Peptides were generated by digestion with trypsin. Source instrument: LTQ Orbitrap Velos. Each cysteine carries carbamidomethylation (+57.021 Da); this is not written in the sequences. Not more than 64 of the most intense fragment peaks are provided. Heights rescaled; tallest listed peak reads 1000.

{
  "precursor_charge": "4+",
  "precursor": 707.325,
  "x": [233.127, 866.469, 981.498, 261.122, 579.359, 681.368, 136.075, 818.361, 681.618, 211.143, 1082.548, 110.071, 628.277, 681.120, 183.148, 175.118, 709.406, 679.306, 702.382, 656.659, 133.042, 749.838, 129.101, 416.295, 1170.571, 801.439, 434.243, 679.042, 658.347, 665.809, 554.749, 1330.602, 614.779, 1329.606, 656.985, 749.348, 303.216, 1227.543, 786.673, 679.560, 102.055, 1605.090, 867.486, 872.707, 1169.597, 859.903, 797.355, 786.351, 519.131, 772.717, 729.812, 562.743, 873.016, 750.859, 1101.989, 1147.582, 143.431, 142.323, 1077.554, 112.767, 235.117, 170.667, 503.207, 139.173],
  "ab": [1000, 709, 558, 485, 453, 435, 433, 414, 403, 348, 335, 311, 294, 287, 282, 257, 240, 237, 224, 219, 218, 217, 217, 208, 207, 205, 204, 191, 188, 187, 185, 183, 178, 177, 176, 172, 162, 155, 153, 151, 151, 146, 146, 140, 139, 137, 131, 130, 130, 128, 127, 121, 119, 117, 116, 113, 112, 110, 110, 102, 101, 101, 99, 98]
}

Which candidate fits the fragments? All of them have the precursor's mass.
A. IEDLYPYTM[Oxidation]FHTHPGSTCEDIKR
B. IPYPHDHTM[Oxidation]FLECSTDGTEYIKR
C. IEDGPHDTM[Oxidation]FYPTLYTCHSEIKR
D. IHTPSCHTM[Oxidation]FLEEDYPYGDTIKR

Option B. Matched ions (b and y): 3 for A, 16 for B, 3 for C and 3 for D.

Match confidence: strong
Marked peaks:
m/z 102.055: immonium E
m/z 110.071: immonium H
m/z 133.042: immonium C(cam)
m/z 136.075: immonium Y
m/z 175.118: y1
m/z 183.148: a2
m/z 211.143: b2
m/z 303.216: y2
m/z 416.295: y3
m/z 554.749: b9²⁺
m/z 579.359: y4
m/z 628.277: b10²⁺
m/z 749.348: b12²⁺
m/z 818.361: y20³⁺
m/z 859.903: y14²⁺
m/z 866.469: y7
m/z 872.707: y21³⁺
m/z 981.498: y8
m/z 1082.548: y9
m/z 1169.597: y10
m/z 1329.606: y11
m/z 1330.602: y11 M+1